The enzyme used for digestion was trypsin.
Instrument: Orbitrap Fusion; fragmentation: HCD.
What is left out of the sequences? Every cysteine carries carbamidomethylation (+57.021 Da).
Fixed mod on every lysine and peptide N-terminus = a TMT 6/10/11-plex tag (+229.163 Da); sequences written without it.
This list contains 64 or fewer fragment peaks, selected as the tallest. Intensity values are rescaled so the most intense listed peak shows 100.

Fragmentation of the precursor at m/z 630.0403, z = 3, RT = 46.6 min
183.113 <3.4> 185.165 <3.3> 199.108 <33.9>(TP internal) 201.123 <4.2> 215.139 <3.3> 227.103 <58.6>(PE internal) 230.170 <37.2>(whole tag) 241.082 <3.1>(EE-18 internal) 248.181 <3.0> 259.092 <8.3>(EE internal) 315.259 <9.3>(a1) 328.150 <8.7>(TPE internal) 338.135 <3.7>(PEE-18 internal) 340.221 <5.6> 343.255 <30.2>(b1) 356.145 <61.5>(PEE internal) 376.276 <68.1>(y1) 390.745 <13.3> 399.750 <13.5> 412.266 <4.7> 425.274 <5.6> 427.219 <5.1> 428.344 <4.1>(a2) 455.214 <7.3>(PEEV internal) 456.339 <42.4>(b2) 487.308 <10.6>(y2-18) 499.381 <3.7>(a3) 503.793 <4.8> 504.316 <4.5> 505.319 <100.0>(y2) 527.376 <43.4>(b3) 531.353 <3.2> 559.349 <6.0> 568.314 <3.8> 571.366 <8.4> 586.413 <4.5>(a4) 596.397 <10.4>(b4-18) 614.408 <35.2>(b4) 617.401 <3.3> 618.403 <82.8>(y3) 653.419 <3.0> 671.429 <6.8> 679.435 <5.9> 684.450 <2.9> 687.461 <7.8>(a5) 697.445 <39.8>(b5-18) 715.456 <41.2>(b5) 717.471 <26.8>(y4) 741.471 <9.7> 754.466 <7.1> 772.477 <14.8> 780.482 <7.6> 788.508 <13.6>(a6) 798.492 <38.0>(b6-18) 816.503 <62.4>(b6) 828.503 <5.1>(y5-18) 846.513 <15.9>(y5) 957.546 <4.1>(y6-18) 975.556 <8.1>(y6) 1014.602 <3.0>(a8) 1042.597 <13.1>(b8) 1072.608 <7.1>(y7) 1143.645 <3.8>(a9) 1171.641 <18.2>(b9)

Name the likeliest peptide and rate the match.
LLASTTPEEVLEK
Conf.: almost certain, 99%